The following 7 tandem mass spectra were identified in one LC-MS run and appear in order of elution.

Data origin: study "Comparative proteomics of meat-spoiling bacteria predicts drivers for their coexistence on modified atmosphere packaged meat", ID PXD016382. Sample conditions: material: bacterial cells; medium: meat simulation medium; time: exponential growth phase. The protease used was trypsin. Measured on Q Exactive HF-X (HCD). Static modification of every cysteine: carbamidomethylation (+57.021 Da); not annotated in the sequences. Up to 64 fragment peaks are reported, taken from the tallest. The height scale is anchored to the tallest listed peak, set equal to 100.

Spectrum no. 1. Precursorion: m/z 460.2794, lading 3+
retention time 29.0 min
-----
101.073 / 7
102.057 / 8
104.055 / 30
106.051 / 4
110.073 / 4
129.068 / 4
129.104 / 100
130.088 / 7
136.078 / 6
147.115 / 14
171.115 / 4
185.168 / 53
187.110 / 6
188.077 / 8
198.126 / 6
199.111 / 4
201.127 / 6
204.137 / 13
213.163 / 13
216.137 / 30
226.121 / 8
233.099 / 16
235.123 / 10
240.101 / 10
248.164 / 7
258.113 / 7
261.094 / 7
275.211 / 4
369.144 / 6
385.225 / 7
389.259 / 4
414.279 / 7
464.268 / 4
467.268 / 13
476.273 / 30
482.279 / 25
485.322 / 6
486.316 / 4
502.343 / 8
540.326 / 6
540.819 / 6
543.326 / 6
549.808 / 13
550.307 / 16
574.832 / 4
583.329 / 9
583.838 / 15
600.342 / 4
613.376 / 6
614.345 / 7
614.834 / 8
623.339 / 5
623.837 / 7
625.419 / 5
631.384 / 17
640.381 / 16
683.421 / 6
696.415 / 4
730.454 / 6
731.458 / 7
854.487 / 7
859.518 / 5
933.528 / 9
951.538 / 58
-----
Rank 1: VLSKPGTITPHTK, probability 99%
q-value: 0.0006
Observed mass: 1377.816 Da
Peak labels: 110.073 -> immonium H | 129.104 -> y1-H2O | 130.088 -> y1-NH3 | 147.115 -> y1 | 185.168 -> a2 | 213.163 -> b2 | 248.164 -> y2 | 385.225 -> y3 | 464.268 -> y4-H2O | 467.268 -> y9-H2O^2 | 476.273 -> y9^2 | 482.279 -> y4 | 540.326 -> y10^2 | 574.832 -> y11-H2O^2 | 583.329 -> y5 | 583.838 -> y11^2 | 640.381 -> y12^2 | 683.421 -> b7 | 696.415 -> y6 | 854.487 -> y8 | 933.528 -> y9-H2O | 951.538 -> y9

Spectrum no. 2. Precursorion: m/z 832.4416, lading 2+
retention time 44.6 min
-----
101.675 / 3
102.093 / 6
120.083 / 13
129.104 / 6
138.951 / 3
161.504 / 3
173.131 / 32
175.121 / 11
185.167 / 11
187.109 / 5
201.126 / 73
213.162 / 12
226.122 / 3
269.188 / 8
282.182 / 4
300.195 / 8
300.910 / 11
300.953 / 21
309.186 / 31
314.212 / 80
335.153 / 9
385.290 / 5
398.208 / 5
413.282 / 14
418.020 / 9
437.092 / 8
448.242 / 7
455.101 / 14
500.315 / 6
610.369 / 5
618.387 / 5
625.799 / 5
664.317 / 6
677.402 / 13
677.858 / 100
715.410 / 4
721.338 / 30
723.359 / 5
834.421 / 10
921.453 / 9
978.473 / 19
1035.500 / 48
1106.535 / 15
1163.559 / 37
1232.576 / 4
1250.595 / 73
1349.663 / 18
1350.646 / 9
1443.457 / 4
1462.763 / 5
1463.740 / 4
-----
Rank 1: TVLVSGAGGSIGSEICR selected as M+1, probability 99%
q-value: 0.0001
Observed mass: 1662.869 Da (M+1 peak)
Peak labels: 173.131 -> a2 | 175.121 -> y1 | 185.167 -> internal-VL-CO | 187.109 -> internal-VS | 201.126 -> b2 | 213.162 -> internal-VL | 300.195 -> internal-LVS | 314.212 -> b3 | 335.153 -> y2 | 413.282 -> b4 | 448.242 -> y3 | 500.315 -> b5 | 610.369 -> b7-H2O | 625.799 -> y13^2 | 664.317 -> y5 | 721.338 -> y6 | 723.359 -> y15-NH3^2 | 834.421 -> y7 | 921.453 -> y8 | 978.473 -> y9 | 1035.500 -> y10 | 1106.535 -> y11 | 1163.559 -> y12 | 1232.576 -> y13-H2O | 1250.595 -> y13 | 1349.663 -> y14 | 1462.763 -> y15

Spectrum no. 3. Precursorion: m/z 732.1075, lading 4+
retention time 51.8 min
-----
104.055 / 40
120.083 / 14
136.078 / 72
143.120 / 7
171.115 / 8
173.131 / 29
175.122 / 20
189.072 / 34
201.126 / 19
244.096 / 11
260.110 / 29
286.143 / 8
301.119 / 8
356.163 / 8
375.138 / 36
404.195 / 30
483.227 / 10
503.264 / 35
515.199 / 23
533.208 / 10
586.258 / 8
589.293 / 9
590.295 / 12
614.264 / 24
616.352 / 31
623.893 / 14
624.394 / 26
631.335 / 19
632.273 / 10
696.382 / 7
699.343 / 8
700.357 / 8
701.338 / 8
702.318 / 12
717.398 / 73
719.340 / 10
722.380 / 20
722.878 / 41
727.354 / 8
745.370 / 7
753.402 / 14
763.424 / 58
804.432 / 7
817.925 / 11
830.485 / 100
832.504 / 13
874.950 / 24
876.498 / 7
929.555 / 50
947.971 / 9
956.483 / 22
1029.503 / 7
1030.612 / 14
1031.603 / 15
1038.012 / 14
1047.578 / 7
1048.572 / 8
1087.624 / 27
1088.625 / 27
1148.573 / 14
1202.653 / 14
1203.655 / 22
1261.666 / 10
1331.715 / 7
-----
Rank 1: QSLENFMYYNENDLIRPVNGQHDK selected as M+1, probability 90%
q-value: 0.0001
Observed mass: 2924.401 Da (M+1 peak)
Peak labels: 104.055 -> immonium M | 120.083 -> immonium F | 136.078 -> immonium Y | 696.382 -> y12^2 | 701.338 -> b6-H2O | 702.318 -> b6-NH3 | 719.340 -> b6 | 727.354 -> precursor-H2O^4 | 753.402 -> y13^2 | 817.925 -> y14^2 | 874.950 -> y15^2 | 947.971 -> y16-NH3^2 | 956.483 -> y16^2 | 1029.503 -> y17-NH3^2 | 1038.012 -> y17^2

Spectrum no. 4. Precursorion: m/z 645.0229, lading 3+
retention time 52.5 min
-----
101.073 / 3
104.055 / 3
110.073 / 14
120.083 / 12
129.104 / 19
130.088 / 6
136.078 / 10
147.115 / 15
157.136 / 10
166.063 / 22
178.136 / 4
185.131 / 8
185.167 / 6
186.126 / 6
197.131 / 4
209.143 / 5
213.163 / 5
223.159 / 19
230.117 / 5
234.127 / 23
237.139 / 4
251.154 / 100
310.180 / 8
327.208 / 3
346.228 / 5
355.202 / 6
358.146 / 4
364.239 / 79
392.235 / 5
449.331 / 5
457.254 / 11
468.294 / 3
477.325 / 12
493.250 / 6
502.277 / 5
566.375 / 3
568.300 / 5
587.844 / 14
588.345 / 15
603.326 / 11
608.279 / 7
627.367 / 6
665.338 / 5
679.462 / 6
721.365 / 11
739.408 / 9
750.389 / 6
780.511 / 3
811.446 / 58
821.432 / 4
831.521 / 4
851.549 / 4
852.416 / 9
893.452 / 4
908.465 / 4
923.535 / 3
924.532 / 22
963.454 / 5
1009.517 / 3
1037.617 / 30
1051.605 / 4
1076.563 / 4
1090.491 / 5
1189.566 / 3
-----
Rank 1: KPIADVDIATSAFPMEVK selected as M+1, probability 90%
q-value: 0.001
Observed mass: 1932.047 Da (M+1 peak)
Peak labels: 104.055 -> immonium M | 120.083 -> immonium F | 129.104 -> y1-H2O | 130.088 -> y1-NH3 | 147.115 -> y1 | 197.131 -> b4-NH3^2 | 603.326 -> y5 | 739.408 -> b7 | 750.389 -> y6 | 821.432 -> y7 | 908.465 -> y8 | 923.535 -> b9 | 924.532 -> b9 isotope | 1009.517 -> y9

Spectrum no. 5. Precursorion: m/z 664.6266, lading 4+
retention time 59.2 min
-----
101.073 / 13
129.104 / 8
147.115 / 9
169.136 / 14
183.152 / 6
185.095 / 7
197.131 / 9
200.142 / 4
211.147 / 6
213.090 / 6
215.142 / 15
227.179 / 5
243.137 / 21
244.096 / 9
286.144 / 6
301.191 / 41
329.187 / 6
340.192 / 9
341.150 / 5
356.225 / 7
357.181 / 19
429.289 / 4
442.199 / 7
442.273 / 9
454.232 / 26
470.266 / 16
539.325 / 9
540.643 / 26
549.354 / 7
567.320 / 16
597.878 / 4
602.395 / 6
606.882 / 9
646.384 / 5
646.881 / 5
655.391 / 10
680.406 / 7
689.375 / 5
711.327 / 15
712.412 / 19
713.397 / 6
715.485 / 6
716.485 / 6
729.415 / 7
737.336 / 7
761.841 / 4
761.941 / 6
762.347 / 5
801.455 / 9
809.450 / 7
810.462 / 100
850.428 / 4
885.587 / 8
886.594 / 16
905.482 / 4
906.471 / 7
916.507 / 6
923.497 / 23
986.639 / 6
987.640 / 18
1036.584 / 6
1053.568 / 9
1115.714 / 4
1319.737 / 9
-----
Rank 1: IGN[Deamidated]ALPLENIPVGTVIHNIEMKPGK, probability 95%
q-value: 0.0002
Observed mass: 2654.477 Da
Peak labels: 129.104 -> y1-H2O | 147.115 -> y1 | 169.136 -> internal-PV-CO | 183.152 -> internal-LP-CO | 197.131 -> internal-PV | 211.147 -> internal-LP | 215.142 -> internal-LE-CO | 243.137 -> internal-LE | 244.096 -> internal-EN | 286.144 -> b3 | 301.191 -> y3 | 329.187 -> a4 | 340.192 -> internal-PLE | 357.181 -> b4 | 429.289 -> y4 | 442.273 -> a5 | 470.266 -> b5 | 539.325 -> a6 | 540.643 -> y15^3 | 567.320 -> b6 | 680.406 -> b7 | 689.375 -> y6 | 729.415 -> y20^3 | 761.941 -> y14^2 | 801.455 -> y15-H2O^2 | 809.450 -> b8 | 810.462 -> y15^2 | 905.482 -> b9-H2O | 906.471 -> b9-NH3 | 916.507 -> y8 | 923.497 -> b9 | 1036.584 -> b10 | 1053.568 -> y9

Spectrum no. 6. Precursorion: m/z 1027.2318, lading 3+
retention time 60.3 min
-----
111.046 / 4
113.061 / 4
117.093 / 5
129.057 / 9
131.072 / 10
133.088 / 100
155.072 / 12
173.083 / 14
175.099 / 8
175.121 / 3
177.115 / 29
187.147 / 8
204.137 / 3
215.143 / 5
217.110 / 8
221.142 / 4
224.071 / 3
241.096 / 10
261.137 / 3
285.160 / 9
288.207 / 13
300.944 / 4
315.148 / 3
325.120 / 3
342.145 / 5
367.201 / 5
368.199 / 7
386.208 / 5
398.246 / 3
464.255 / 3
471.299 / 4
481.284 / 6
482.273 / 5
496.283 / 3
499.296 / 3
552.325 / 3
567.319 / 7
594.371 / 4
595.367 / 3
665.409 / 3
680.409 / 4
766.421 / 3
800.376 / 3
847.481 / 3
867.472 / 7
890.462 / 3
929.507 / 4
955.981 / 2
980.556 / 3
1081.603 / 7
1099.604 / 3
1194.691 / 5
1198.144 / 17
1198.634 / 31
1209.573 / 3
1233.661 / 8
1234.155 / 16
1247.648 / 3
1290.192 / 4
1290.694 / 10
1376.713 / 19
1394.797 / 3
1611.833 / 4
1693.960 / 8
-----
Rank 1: TINGLLAPTQGTVTVGGHLLTEESVWDIR selected as M+2, probability 90%
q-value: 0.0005
Observed mass: 3078.674 Da (M+2 peak)
Peak labels: 175.121 -> y1 | 187.147 -> a2 | 215.143 -> b2 | 288.207 -> y2 | 368.199 -> b4-H2O | 386.208 -> b4 | 471.299 -> a5 | 481.284 -> b5-H2O | 482.273 -> b5-NH3 | 499.296 -> b5 | 594.371 -> b6-H2O | 665.409 -> b7-H2O | 1198.144 -> y22^2 | 1233.661 -> y23^2 | 1234.155 -> y23^2 isotope | 1247.648 -> y10 | 1290.192 -> y24^2 | 1290.694 -> y24^2 isotope | 1611.833 -> y14

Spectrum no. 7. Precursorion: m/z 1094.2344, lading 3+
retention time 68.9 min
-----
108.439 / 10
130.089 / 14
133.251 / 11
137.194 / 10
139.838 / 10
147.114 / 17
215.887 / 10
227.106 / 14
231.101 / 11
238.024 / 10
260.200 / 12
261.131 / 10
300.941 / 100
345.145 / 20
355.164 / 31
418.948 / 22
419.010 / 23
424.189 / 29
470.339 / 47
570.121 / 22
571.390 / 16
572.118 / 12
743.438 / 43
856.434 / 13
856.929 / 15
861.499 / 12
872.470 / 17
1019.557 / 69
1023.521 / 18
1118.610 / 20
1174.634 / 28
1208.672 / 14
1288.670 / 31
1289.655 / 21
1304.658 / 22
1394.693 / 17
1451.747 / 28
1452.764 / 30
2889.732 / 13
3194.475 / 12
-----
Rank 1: IGYLEQQTQLNPEQSVFDAVFEGDTPILK selected as M+1, probability 85%
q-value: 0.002
Observed mass: 3279.681 Da (M+1 peak)
Peak labels: 130.089 -> y1-NH3 | 147.114 -> y1 | 260.200 -> y2 | 345.145 -> internal-EQS | 355.164 -> internal-PEQ | 470.339 -> y4 | 571.390 -> y5 | 743.438 -> y7 | 872.470 -> y8 | 1019.557 -> y9 | 1118.610 -> y10 | 1174.634 -> b10 | 1288.670 -> b11 | 1304.658 -> y12 | 1451.747 -> y13